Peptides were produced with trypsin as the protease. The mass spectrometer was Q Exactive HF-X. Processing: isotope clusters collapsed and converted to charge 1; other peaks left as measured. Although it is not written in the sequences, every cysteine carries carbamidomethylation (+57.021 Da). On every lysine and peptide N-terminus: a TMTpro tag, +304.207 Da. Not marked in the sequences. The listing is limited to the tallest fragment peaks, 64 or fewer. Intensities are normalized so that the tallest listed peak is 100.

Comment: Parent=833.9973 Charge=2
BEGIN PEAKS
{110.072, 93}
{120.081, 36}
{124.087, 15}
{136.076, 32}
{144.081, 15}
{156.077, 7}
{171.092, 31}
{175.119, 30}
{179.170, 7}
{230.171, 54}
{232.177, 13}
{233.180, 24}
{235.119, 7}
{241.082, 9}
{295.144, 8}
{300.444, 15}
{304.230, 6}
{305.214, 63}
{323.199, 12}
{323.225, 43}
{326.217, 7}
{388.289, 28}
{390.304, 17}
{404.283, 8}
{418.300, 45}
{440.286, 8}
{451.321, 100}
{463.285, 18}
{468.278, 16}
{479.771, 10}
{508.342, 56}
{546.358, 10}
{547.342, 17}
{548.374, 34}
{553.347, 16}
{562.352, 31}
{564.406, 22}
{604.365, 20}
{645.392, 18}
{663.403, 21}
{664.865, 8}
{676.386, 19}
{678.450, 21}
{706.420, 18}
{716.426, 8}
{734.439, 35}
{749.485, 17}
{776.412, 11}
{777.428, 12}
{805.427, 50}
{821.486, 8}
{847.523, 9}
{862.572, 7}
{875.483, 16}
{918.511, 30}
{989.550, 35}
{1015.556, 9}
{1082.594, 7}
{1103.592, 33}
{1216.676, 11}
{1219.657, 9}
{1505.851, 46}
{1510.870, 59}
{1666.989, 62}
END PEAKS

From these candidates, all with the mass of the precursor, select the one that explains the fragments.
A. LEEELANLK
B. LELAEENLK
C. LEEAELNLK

A (LEEELANLK). How many b and y ions match? 13 for A, 8 for B and 9 for C.

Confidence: 99%
Peak identities:
| m/z | ion |
|---|---|
| 305.21 | intact tag |
| 390.30 | a1 |
| 418.30 | b1 |
| 451.32 | y1 |
| 547.34 | b2 |
| 564.41 | y2 |
| 676.39 | b3 |
| 678.45 | y3 |
| 749.49 | y4 |
| 777.43 | a4 |
| 805.43 | b4 |
| 862.57 | y5 |
| 918.51 | b5 |
| 989.55 | b6 |
| 1103.59 | b7 |
| 1216.68 | b8 |
| 1666.99 | p |